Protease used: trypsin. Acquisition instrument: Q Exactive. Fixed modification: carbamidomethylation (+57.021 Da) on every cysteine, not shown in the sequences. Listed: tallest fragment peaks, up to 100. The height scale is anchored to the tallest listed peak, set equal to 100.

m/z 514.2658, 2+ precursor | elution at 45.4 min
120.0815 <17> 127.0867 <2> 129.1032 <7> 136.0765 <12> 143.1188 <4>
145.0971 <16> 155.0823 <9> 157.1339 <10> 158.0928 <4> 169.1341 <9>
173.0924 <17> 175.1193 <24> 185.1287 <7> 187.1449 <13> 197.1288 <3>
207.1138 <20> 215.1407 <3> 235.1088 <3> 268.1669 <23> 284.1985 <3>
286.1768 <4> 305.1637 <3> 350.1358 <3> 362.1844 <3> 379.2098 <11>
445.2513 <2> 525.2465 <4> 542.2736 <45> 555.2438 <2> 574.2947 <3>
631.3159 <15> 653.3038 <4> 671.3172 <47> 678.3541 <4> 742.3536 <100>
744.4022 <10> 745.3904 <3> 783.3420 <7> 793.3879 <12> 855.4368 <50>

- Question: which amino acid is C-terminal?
  R, arginine.

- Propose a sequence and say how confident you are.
  1. ATLAEYGFR (confidence 0.99)

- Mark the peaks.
  - imm. F, 120.08
- imm. Y, 136.08
- a2, 145.10
- b2-H2O, 155.08
- int LA-CO, 157.13
- y1-NH3, 158.09
- b2, 173.09
- y1, 175.12
- int LA, 185.13
- int TL-CO, 187.14
- int TL-H2O, 197.13
- int TL, 215.14
- b3-H2O, 268.17
- b3, 286.18
- y2-NH3, 305.16
- int EYG, 350.14
- y3-NH3, 362.18
- y3, 379.21
- y4-NH3, 525.25
- y4, 542.27
- b6-H2O, 631.32
- y5-H2O, 653.30
- y5, 671.32
- y6, 742.35
- y7, 855.44

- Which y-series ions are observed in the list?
  y1, y3, y4, y5, y6 and y7.

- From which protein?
  UvrABC system protein B (uvrB, Q57C02), residues 507 to 515.